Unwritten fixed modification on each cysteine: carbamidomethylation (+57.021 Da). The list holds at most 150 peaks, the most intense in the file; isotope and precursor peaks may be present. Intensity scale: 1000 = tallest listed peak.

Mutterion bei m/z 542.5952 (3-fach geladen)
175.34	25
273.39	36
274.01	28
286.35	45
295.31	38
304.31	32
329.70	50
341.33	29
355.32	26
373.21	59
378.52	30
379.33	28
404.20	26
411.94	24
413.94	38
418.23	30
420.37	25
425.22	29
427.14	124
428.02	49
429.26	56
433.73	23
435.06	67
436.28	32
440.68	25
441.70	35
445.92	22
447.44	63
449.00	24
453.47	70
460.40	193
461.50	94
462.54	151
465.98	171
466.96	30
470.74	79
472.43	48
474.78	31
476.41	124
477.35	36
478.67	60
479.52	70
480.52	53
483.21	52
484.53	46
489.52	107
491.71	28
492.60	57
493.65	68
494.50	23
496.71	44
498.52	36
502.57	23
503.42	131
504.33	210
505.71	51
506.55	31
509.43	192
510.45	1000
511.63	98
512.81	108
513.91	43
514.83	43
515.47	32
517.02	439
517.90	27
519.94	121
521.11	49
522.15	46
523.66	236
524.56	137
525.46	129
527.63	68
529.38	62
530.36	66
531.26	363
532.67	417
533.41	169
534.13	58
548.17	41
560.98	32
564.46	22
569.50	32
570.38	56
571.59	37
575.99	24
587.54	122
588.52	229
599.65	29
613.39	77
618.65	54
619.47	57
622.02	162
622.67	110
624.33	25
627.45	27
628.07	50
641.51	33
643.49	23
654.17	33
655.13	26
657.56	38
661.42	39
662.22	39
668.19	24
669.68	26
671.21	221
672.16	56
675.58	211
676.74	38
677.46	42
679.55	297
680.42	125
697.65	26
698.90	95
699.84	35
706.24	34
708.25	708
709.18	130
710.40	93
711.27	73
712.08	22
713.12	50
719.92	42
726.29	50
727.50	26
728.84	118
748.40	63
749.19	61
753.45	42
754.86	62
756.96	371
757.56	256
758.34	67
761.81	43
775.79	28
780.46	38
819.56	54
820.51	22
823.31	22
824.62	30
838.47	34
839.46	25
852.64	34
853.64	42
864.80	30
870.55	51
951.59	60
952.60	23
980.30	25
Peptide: LGDS(ph)QDRVSQSVVR
How sure: 99%
Formula: C62H109N22O27P
Error: +4.2 ppm
Explained intensity: 25%
Cleavages seen: 9 of 13
Observed mass: 1624.764 Da
Ions assigned: [(708.25, "y13-98(2+)"), (756.96, "y13(2+)"), (523.66, "y9(2+)"), (588.52, "y5"), (671.21, "y11(2+)"), (675.58, "y6"), (460.40, "y4"), (465.98, "y8(2+)"), (622.02, "y11-98(2+)"), (427.14, "b7(2+) or b8-98(2+)"), (476.41, "b8(2+)"), (587.54, "y10(2+)"), (519.94, "b9(2+)"), (951.59, "b8"), (286.35, "b3"), (676.74, "y6 13C"), (175.34, "y1"), (952.60, "b8 13C")]

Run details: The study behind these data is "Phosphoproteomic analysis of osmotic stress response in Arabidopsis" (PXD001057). Sample from Arabidopsis thaliana. Experimental condition: strain: Columbia-0; genotype: wild type; time: 10 d growth, 5 min treatment; medium: modified Murashige and Skoog liquid medium with 1% sucrose; extract: soluble fraction, phosphopeptides enriched by TiO2; fraction: SCX fraction 8. Source instrument: LTQ Orbitrap. Expect fragment mass errors of up to 0.5 m/z.